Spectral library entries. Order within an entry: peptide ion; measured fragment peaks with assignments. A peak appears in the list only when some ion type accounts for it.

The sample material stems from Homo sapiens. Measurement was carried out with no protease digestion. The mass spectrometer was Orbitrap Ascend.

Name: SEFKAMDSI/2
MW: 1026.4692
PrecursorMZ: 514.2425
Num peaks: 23
120.081 16 Imm-F
132.102 27 y1
189.087 63 a2
201.124 5 y2-H2O
203.067 6 int DS
217.082 36 b2
219.134 26 y2
276.171 12 int FK
316.151 4 y3-H2O
347.208 4 int FKA
364.151 4 b3
405.145 6 int AMDS
545.272 5 b5-H2O
563.282 14 b5
646.324 4 y6-H2O
664.334 17 y6
694.324 15 b6
791.341 4 b7-H2O
793.389 29 y7-H2O
809.352 29 b7
811.403 100 y7
878.366 12 b8-H2O
896.382 25 b8
Est. probability: 0.99

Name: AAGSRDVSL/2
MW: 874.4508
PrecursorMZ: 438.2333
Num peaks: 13
115.087 17 a2
132.102 12 y1
143.082 6 b2
201.124 8 y2-H2O
216.098 8 int AGS
219.134 12 y2
558.264 13 b6
629.337 13 a7
657.328 8 b7
715.372 10 y7-H2O
726.354 8 b8-H2O
733.384 100 y7
804.420 19 y8
Est. probability: 0.98

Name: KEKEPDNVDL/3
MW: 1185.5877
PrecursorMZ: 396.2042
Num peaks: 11
132.102 69 y1
229.118 18 y2-H2O
258.146 19 b2
462.229 24 b8-NH3++
470.743 18 b8++
515.284 26 b4
727.367 26 b6
824.379 100 b7-NH3
841.402 100 b7
1038.475 90 b9-NH3
1055.506 57 b9
Est. probability: 0.99